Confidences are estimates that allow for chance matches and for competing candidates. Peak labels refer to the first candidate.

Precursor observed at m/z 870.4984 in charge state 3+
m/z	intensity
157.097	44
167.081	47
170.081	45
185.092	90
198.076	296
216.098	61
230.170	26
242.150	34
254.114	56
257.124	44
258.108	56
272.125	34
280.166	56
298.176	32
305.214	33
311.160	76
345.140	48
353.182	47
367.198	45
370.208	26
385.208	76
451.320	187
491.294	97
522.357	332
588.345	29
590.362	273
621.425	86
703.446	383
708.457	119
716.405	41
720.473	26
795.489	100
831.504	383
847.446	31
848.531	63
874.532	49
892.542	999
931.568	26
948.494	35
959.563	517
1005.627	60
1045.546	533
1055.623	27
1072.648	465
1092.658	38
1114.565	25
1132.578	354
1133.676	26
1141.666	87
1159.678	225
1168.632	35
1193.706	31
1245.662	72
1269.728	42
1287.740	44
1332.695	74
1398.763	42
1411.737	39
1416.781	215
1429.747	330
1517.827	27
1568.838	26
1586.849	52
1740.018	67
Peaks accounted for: 451.32 = y1 | 522.36 = y2 | 621.43 = y3 | 708.46 = y4 | 795.49 = y5 | 892.54 = y6 | 1005.63 = y7 | 1092.66 = y8 | 1193.71 = y9 | 491.29 = b1 | 590.36 = b2 | 703.45 = b3 | 831.50 = b4 | 959.56 = b5 | 1072.65 = b6 | 1159.68 = b7 | 1287.74 = b8 | 1416.78 = b9 | 1517.83 = b10 | 874.53 = y6-H2O | 1055.62 = b6-NH3 | 1141.67 = b7-H2O | 1269.73 = b8-H2O | 1398.76 = b9-H2O | 1586.85 = b11-H2O | 931.57 = a5 | 157.10 = internal PS-CO | 167.08 = internal PS-H2O | 185.09 = internal PS | 216.10 = internal SQ | 242.15 = internal LQ | 254.11 = internal PSS-H2O | 257.12 = internal QQ | 258.11 = internal QE | 272.13 = internal PSS | 280.17 = internal SLP-H2O | 298.18 = internal SLP | 345.14 = internal SQE | 370.21 = internal LQQ | 385.21 = internal SLPS | 305.21 = cleaved tag
Likeliest peptide: (tmtpro)-WVLQQLSQETSLPSSVAK(tmtpro) - secure
Molecular formula: C105[13C]14H195N25[15N]4O35; Error: +0.5 ppm; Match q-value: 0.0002; Source protein: Protein prenyltransferase alpha subunit repeat containing 1 (Ptar1, D3ZWG9); Position in protein: 229-246; Organism: Rattus norvegicus

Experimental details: Organism of origin: Rattus norvegicus. The sample: material: hippocampus; time: young adult (8 weeks old at start); tmt mix: ethanol gavage and water gavage rats; fraction: 17. Digestion protease: trypsin. Instrument for these spectra: Q Exactive HF.